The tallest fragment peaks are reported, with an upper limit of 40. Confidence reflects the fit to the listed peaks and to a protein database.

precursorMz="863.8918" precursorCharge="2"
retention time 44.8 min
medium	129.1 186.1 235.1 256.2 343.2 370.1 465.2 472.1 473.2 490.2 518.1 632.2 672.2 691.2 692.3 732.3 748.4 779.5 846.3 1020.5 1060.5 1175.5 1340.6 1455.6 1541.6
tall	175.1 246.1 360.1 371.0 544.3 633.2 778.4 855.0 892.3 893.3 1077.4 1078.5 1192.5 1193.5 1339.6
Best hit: QGSDFDGQNSFAINAR, 50% or QGSDFDGQNSFALNAR, 50%
Explained peaks (top candidate): 855.0 = precursor-H2O++ | 1077.4 = y10 | 1192.5 = y11 | 892.3 = y8 | 633.2 = b6-NH3 | 1078.5 = y10 iso1 | 360.1 = y3 | 544.3 = y5 | 371.0 = b4-NH3 | 246.1 = y2 | 778.4 = y7 | 175.1 = y1 | 893.3 = y8 iso1 | 1193.5 = y11 iso1 | 1339.6 = y12 | 779.5 = y7 iso1 | 691.2 = y6 | 473.2 = y4 | 370.1 = b4-H2O | 632.2 = b6-H2O | 1060.5 = y10-NH3 | 518.1 = b5-NH3 | 1340.6 = y12 iso1 | 1020.5 = y9 | 1175.5 = y11-NH3 | 1541.6 = y14 | 186.1 = b2 | 692.3 = y6 iso1 | 256.2 = b3-NH3 | 343.2 = y3-NH3

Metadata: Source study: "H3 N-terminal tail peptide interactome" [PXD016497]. Taxonomy: Xenopus laevis. Sample conditions: material: egg extract; extract: biotinylated H3.3 N-terminal tail peptide pull-down, streptavidin beads. enzyme=trypsin. Mass spectrometer Orbitrap Fusion, fragmentation HCD. Fragment masses are of low resolution, good to about 0.5 m/z.